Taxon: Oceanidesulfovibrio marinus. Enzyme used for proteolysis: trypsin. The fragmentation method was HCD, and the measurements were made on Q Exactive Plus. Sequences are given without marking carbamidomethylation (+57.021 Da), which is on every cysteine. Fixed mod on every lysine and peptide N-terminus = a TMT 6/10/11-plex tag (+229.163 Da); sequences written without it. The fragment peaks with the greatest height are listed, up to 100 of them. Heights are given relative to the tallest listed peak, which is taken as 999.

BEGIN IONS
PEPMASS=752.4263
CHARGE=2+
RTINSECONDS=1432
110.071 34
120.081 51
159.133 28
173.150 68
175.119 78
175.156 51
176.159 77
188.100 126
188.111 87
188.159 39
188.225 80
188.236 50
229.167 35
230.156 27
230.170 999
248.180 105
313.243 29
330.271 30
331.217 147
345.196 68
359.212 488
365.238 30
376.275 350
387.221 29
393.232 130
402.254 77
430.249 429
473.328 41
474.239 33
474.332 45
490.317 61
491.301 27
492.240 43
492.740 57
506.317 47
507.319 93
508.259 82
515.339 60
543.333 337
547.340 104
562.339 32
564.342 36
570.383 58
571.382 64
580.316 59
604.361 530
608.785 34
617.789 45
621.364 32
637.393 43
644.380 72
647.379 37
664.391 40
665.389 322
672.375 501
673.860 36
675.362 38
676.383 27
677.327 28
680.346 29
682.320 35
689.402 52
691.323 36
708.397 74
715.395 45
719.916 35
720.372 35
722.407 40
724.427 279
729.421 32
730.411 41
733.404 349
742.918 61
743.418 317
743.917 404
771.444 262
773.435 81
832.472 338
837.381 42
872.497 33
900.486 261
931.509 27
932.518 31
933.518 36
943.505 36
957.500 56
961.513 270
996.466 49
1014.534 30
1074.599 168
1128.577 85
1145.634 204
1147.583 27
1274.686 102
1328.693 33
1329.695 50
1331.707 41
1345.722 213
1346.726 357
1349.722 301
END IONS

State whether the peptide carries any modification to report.
No, nothing to report.

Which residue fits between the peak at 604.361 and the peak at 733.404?
A residue mass of 129.043, that of glutamate (E), matches the observed gap of 129.043.

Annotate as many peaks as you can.
376.275: y1 +K | 490.317: y2 +N | 547.340: y3 +G | 604.361: y4 +G | 733.404: y5 +E | 832.472: y6 +V | 961.513: y7 +E | 1074.599: y8 +L | 1145.634: y9 +A | 359.212: b1 +E | 430.249: b2 +A | 543.333: b3 +L | 672.375: b4 +E | 771.444: b5 +V | 900.486: b6 +E | 957.500: b7 +G | 1014.534: b8 +G | 1128.577: b9 +N | 715.395: y5-H2O | 943.505: y7-H2O | 331.217: a1 | 402.254: a2 | 515.339: a3 | 644.380: a4 | 872.497: a6 | 743.418: p-H2O²⁺ | 743.917: p-NH3²⁺ | 230.170: whole tag

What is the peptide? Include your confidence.
EALEVEGGNK (high, 99%)

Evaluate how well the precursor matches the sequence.
The error is +2.3 ppm relative to the theoretical m/z of 752.4246.

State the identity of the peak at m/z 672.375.
Assignment for m/z 672.375: b4, i.e. the first 4 residues (EALE), charge 1+.

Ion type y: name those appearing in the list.
y1, y2, y3, y4, y5, y6, y7, y8 and y9.

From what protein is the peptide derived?
SPOR domain-containing protein (E8L03_05480, A0ABX6NEC2), residues 307 to 316.